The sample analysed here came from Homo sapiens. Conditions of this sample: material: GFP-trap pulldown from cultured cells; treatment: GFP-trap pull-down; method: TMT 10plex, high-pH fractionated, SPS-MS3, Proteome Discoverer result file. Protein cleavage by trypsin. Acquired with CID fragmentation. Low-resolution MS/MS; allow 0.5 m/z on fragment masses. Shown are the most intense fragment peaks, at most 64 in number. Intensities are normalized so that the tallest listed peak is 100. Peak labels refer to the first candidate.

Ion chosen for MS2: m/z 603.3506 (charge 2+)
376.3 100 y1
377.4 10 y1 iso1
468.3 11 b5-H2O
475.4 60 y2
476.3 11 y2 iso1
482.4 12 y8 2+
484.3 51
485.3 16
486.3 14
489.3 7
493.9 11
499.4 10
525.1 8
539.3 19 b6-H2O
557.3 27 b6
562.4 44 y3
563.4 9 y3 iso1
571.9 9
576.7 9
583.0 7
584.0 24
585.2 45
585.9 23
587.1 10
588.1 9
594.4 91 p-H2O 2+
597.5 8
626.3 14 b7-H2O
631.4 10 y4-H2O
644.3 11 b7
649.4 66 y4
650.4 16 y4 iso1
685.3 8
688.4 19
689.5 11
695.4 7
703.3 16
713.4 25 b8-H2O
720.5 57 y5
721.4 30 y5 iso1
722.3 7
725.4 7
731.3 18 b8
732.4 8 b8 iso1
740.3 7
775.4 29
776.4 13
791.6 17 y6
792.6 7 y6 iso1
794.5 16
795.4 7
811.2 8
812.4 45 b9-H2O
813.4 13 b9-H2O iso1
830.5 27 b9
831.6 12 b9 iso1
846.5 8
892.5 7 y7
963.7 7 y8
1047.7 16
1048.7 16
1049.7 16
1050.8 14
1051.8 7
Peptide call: LEATAASSVK(tmt) (0.99)
Modifications: a TMT 6/10/11-plex tag on K10
Precursor mass error: +0.0 ppm
Matched intensity: 61%
Backbone bonds with an ion: 8 of 9
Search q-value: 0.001
Protein: Anillin (ANLN, Q9NQW6)
Organism: Homo sapiens
Precursor neutral mass: 1204.687 Da
Stretches of unproven order: L1-E2